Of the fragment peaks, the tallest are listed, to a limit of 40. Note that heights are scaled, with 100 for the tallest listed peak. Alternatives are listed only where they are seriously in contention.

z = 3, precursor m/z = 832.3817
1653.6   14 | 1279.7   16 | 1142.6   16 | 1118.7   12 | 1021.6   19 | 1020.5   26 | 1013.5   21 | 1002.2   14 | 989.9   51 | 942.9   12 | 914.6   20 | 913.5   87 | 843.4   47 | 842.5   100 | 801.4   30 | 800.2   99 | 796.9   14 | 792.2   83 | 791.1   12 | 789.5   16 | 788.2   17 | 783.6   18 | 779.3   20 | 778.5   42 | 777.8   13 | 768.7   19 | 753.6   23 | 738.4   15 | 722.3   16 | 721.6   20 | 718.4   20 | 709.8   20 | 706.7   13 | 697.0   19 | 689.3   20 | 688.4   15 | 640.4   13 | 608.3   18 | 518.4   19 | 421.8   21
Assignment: K[Carbamyl]YGQDATNVGDEGGFAPNIQENK (prob. 35%); or another sequence or form (prob. 65%)
Neutral mass: 2494.123 Da
Assignments:
518.4  y4
842.5  y7
421.8  y7²⁺
913.5  y8
738.4  y14²⁺
788.2  y15²⁺
1020.5  b9
718.4  b14²⁺
792.2  b15²⁺
1653.6  b16
989.9  b19²⁺
688.4  b6-H2O
689.3  b6-NH3
843.4  y7 iso1
914.6  y8 iso1
1021.6  b9 iso1

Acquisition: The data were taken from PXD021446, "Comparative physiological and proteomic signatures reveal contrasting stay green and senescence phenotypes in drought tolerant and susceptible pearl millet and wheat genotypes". Organisms in this study: Triticum aestivum and [Pennisetum] glaucum subsp. monodii. Sample conditions: extract: total protein, SDS-PAGE pre-fractionated, in-gel tryptic digest. Enzyme: trypsin. Peptides were fragmented with CID and the spectra were recorded on LTQ Orbitrap Elite. Fragment masses are of low resolution, good to about 0.5 m/z.